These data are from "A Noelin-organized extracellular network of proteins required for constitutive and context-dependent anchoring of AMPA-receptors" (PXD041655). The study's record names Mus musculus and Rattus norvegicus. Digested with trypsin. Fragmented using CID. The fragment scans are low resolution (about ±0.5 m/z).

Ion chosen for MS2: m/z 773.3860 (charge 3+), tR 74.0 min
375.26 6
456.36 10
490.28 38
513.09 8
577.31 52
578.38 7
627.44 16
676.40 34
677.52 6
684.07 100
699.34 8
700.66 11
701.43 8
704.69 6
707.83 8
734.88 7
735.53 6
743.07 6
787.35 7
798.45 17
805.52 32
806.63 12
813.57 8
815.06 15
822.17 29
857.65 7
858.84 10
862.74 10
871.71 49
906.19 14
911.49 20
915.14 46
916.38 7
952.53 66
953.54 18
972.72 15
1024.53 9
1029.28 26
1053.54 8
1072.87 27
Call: HDM[Oxidation]IGEVILDNLFEVSDLSR
Est. probability: 99%
Not ruled out: n/a
Precursor mass error: +4.4 ppm; Backbone bonds with an ion: 13 of 19; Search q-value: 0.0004; Measured neutral mass: 2317.136 Da; Order not shown by the fragments: H1-E6, D10-N11
What each peak is:
375.26,y(3)
456.36,b(8)(2+)
490.28,y(4)
577.31,y(5)
578.38,y(5) 13C
627.44,b(11)(2+)
676.40,y(6)
677.52,y(6) 13C
684.07,b(12)(2+)
699.34,b(6)
704.69,y(12)(2+)
787.35,y(7)-18
798.45,b(7)
805.52,y(7)
806.63,y(7) 13C
822.17,b(14)(2+)
871.71,b(15)(2+)
906.19,b(16)-18(2+)
911.49,b(8)
915.14,b(16)(2+)
952.53,y(8)
953.54,y(8) 13C
972.72,b(17)(2+)
1024.53,b(9)
1029.28,b(18)(2+)
1072.87,b(19)(2+)